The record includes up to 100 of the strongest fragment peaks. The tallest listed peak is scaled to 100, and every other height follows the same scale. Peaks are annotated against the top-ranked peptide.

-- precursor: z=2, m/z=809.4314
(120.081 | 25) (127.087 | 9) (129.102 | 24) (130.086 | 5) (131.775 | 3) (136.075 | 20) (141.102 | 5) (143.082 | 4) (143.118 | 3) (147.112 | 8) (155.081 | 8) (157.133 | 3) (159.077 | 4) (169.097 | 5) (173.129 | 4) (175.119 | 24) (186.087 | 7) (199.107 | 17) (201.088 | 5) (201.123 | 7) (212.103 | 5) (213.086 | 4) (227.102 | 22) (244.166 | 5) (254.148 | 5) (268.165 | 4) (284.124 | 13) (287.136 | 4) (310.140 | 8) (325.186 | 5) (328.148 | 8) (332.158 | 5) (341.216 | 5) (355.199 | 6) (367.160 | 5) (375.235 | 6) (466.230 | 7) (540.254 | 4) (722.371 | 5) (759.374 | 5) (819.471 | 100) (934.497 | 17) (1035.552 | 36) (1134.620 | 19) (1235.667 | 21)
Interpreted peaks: 175.12: y1 +R | 375.24: y3 +VT | 819.47: y7 | 934.50: y8 +D | 1035.55: y9 +T | 1134.62: y10 +V | 1235.67: y11 +T | 254.15: b3 +VGP | 722.37: y13-H2O^2 | 466.23: b5-H2O | 129.10: a2 | 127.09: internal-GP-CO | 141.10: internal-PA-CO | 155.08: internal-GP | 169.10: internal-PA | 173.13: internal-TV-CO | 199.11: internal-PE-CO | 201.12: internal-TV | 213.09: internal-DP | 227.10: internal-PE | 284.12: internal-GPE | 310.14: internal-PET-H2O | 328.15: internal-PET | 332.16: internal-PAY | 136.08: immonium Y
Interpretation: VGPETVTDPAYIVTR, probability 99%
Molecular formula: C72H116N18O24 | Explained intensity: 78% | Cleavages seen: 8 of 14 | From protein: U3 small nucleolar ribonucleoprotein protein IMP3 (PANT1444_LOCUS9289, A0A7S0HJQ0) | Stretches of unproven order: V1-P3, P9-I12, V13-T14

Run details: organism=Phaeocystis antarctica. The study examines how the Antarctic haptophyte Phaeocystis antarctica responds to a matrix of iron and vitamin B12 conditions, testing whether it requires B12. Cultures were analysed by label-free shotgun proteomics with proteogenomics, which detected a B12-independent methionine synthase fusion protein (MetE-fusion). Proteins were subjected to digestion with trypsin. MS/MS acquired on Q Exactive.